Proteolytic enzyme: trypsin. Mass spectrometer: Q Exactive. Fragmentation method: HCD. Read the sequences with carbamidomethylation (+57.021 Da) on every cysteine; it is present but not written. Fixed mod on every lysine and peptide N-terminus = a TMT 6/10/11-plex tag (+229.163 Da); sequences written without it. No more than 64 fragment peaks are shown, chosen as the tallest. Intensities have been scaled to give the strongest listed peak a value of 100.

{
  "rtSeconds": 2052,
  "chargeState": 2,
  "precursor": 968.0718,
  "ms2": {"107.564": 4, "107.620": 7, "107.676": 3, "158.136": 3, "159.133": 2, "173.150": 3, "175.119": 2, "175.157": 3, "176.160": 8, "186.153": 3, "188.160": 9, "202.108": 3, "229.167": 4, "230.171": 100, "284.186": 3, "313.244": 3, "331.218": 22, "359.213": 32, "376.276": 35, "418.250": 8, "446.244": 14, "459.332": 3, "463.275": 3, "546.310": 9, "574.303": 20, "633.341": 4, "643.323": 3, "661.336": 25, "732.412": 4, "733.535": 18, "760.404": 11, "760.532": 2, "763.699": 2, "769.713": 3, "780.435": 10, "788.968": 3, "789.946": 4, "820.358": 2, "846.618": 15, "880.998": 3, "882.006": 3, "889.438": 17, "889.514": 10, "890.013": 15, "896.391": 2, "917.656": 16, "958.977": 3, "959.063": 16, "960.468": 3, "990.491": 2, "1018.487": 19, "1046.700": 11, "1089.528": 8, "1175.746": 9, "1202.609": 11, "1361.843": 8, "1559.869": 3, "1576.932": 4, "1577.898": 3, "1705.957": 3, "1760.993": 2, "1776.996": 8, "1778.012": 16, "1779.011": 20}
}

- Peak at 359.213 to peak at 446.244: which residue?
  The observed gap, 87.031, agrees with the residue mass of serine (S), 87.032.

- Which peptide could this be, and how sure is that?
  {"ESQSVEEALKK": "99%"}

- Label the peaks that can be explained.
  230.171 whole tag
331.218 a1
359.213 b1
376.276 y1
418.250 a2
446.244 b2
546.310 a3
574.303 b3
633.341 a4
643.323 b4-H2O
661.336 b4
732.412 a5
733.535 y2
760.404 b5
780.435 b10 2+
788.968 y10 2+
846.618 y3
917.656 y4
959.063 prec-H2O 2+
990.491 a7
1018.487 b7
1046.700 y5
1089.528 b8
1175.746 y6
1202.609 b9
1361.843 y8
1559.869 b10
1576.932 y10

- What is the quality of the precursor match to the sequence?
  By calculation the m/z is 968.0719, which means an error of -0.1 ppm.

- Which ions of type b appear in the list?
  b1, b2, b3, b4, b5, b7, b8, b9 and b10.